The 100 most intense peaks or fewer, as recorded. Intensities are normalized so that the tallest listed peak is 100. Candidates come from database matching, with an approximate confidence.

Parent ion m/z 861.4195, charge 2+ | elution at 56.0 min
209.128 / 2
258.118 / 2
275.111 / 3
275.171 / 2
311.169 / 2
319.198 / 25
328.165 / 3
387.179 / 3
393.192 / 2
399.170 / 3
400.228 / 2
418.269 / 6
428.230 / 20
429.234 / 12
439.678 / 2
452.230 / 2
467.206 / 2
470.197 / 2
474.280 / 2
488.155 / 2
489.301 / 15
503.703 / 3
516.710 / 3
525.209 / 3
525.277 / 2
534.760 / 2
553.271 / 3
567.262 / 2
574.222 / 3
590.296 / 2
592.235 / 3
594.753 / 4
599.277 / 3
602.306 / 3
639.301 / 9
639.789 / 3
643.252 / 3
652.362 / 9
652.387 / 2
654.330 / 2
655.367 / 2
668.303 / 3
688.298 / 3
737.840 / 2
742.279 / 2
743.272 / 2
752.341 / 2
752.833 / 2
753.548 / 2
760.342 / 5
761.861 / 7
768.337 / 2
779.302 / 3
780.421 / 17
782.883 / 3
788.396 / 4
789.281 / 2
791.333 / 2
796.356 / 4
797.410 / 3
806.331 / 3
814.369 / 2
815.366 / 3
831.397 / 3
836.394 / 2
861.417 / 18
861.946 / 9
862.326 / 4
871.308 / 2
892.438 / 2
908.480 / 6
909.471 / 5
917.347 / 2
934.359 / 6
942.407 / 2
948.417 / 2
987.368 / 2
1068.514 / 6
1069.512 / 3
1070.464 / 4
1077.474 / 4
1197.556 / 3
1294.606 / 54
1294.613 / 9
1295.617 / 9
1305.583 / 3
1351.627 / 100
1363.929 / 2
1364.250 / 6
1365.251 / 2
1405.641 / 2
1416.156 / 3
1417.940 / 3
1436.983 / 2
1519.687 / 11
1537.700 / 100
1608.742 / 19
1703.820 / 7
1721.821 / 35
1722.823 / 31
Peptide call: LAWGPEC[+57.0215]QQYAVTAK (prob. 99%)
Modifications: carbamidomethylation on C7 | Elemental formula: C77H116N20O23S | Theoretical neutral mass: 1720.8243 Da | Mass error: +0.1 ppm | Cleavages seen: 12 of 14 | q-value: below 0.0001
Peaks accounted for:
  319.198 y3
  418.269 y4
  489.301 y5
  652.362 y6
  780.421 y7
  908.480 y8
  1068.514 y9
  534.760 y9^2+
  1197.556 y10
  599.277 y10^2+
  1294.606 y11
  1351.627 y12
  1537.700 y13
  1608.742 y14
  428.230 b4
  525.277 b5
  654.330 b6
  814.369 b7
  942.407 b8
  1070.464 b9
  639.301 y11-17^2+
  1519.687 y13-18
  760.342 y13-18^2+
  796.356 b7-18
  861.417 p^2+
  1721.821 p
  643.252 internal-PEC[+57.0215]QQ
  429.234 b4 iso1
  1069.512 y9 iso1
  1295.617 y11 iso1
  1722.823 p iso1

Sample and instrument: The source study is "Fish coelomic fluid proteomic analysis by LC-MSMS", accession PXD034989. The proteins were cleaved with trypsin. Acquired on timsTOF Pro.